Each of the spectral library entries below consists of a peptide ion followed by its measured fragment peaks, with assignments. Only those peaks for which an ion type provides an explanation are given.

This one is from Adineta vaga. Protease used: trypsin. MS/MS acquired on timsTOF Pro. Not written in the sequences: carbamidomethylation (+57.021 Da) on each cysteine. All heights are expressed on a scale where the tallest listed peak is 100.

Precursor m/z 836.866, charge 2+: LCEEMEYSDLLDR
274.121	26	b2+
290.080	10	int(CE)
290.146	9	y2+
390.132	11	int(EEM)
403.165	45	b3+
403.229	20	y3+
419.125	23	int(CEE)
504.214	14	a4+
514.195	10	b4-H2O+
516.317	30	y4+
519.178	7	int(EEME)
532.209	48	b4+
550.166	23	int(CEEM)
631.340	25	y5+
663.249	28	b5+
718.373	89	y6+
771.321	11	y12-H2O++
771.816	19	y12-NH3++
780.323	22	y12++
792.290	25	b6+
827.855	19	p-H2O++
881.436	100	y7+
1010.479	99	y8+
1270.570	28	y10+
1399.605	34	y11+
Estimated probability: 0.99

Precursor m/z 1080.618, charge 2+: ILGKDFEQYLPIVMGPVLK
299.208	16	int(LGK)
412.291	21	b4+
456.317	23	y4+
513.338	51	y5+
527.318	42	b5+
644.373	36	y6+
674.392	29	b6+
803.433	40	b7+
856.534	12	y8+
931.487	37	b8+
953.581	100	y9+
967.526	45	y17++
1066.666	40	y10+
1071.604	18	p-H2O++
1207.634	23	b10+
1417.759	13	b12+
Estimated probability: 0.99

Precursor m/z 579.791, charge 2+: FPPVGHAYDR
245.128	3	b2+
331.156	2	y5++
342.183	2	b3+
365.195	2	int(VGHA)
453.213	2	y3+
457.731	12	y8++
462.247	5	int(PVGHA)
497.250	2	y9-H2O++
506.255	51	y9++
524.252	8	y4+
661.303	7	y5+
701.298	2	y6-NH3+
718.327	32	y6+
817.392	12	y7+
896.436	7	y8-H2O+
897.416	2	y8-NH3+
914.449	100	y8+
1011.494	2	y9+
Estimated probability: 0.99

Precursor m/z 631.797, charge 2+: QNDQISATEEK
225.100	5	b2-H2O+
258.148	4	y2-H2O+
276.157	8	y2+
340.128	4	b3-H2O+
341.111	19	b3-NH3+
358.135	21	b3+
405.198	7	y3+
469.169	22	b4-NH3+
506.245	16	y4+
577.278	44	y5+
581.269	8	b5-H2O+
582.254	10	b5-NH3+
622.792	84	p-H2O++
646.301	10	y6-H2O+
664.317	100	y6+
669.286	4	b6-NH3+
757.353	6	b7+
759.388	10	y7-H2O+
777.402	34	y7+
888.434	10	y8-NH3+
905.454	15	y8+
1020.484	20	y9+
Estimated probability: 0.99

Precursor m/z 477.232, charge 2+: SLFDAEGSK
263.103	2	int(FD)
291.165	4	y3+
402.201	7	y4-H2O+
420.212	8	y4+
491.246	25	y5+
534.255	2	b5+
588.262	6	y6-H2O+
606.273	51	y6+
735.325	5	y7-H2O+
753.341	100	y7+
866.433	2	y8+
Estimated probability: 0.99